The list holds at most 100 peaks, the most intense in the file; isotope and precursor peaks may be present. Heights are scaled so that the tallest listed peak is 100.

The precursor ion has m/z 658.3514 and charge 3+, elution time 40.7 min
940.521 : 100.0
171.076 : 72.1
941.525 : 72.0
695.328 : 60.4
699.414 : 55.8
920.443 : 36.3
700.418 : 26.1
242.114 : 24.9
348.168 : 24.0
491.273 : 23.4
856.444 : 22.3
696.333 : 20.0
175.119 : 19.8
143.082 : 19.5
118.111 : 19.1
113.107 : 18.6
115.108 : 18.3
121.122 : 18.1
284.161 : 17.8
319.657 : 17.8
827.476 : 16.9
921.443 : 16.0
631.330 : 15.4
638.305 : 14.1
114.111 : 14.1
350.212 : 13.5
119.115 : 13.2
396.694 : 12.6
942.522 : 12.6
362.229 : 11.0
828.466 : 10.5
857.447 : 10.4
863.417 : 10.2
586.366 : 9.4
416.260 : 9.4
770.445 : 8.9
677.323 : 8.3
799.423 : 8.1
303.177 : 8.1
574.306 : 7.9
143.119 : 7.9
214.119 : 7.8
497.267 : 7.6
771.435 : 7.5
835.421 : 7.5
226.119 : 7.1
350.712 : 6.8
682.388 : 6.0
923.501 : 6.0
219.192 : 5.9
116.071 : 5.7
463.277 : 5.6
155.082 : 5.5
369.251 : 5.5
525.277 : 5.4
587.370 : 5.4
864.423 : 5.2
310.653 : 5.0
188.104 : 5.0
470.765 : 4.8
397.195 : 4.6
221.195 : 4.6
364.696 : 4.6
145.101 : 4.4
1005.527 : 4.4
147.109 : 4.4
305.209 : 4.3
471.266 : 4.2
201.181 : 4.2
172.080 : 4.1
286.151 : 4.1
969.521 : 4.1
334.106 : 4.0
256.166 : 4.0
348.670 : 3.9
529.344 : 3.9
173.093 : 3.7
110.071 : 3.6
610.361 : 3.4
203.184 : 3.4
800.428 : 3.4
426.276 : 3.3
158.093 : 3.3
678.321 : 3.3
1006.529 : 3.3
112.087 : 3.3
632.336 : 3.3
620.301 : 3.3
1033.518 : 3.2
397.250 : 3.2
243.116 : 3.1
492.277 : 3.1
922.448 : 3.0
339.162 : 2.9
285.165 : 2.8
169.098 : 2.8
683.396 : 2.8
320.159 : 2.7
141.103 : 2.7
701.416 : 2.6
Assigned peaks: 112.087 (imm R-NH3), 113.107 (reporter), 114.111 (reporter), 115.108 (reporter), 118.111 (reporter), 119.115 (reporter), 121.122 (reporter), 141.103 (internal PA-CO), 143.082 (internal P[Oxidation]G-CO), 155.082 (internal GP), 158.093 (y1-NH3), 169.098 (internal PA), 171.076 (internal P[Oxidation]G), 172.080 (internal P[Oxidation]G 13C), 175.119 (y1), 226.119 (internal GPA), 242.114 (internal P[Oxidation]GA), 243.116 (internal P[Oxidation]GA 13C), 284.161 (internal GIP[Oxidation]), 285.165 (y3-H2O), 286.151 (y3-NH3), 303.177 (y3), 305.209 (intact tag), 334.106 (internal EM[Oxidation]G), 350.212 (y7++), 350.712 (y7++ 13C), 362.229 (b1), 416.260 (y4), 463.277 (a2), 470.765 (y10++), 471.266 (y10++ 13C), 491.273 (b2), 492.277 (b2 13C), 529.344 (y5), 586.366 (y6), 587.370 (y6 13C), 620.301 (b3-H2O), 631.330 (b4-CH4SO), 632.336 (b4-CH4SO 13C), 638.305 (b3), 677.323 (b4-H2O), 678.321 (b4-H2O 13C), 682.388 (y7-NH3), 683.396 (y7-NH3 13C), 695.328 (b4), 696.333 (b4 13C), 699.414 (y7), 700.418 (y7 13C), 701.416 (y7 13C2), 770.445 (y8), 799.423 (b6-CH4SO), 800.428 (b6-CH4SO 13C), 827.476 (y9), 835.421 (a6), 856.444 (b7-CH4SO), 857.447 (b7-CH4SO 13C), 863.417 (b6), 864.423 (b6 13C), 920.443 (b7), 921.443 (b7 13C), 922.448 (b7 13C2), 923.501 (y10-NH3), 940.521 (y10), 941.525 (y10 13C), 942.522 (y10 13C2), 969.521 (b8-CH4SO), 1005.527 (a8), 1006.529 (a8 13C), 1033.518 (b8)
Best candidate: [iTRAQ8plex]-GEM[Oxidation]GPAGIP[Oxidation]GAP[Oxidation]GLLGAR (prob. 0.90)
Calculated mass: 1972.0355 Da
Cleavages seen: 15 of 17
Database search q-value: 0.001
Measured neutral mass: 1972.032 Da
Order taken from the database: P5-A6, G16-A17

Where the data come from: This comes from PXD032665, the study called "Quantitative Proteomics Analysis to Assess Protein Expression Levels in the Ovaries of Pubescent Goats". Taxon: Capra hircus. Recorded for this sample: strain: Anhui white goat; material: ovary; itraq mix: prepubertal and pubertal ovaries. The enzyme used for digestion was trypsin. Acquired on Q Exactive HF.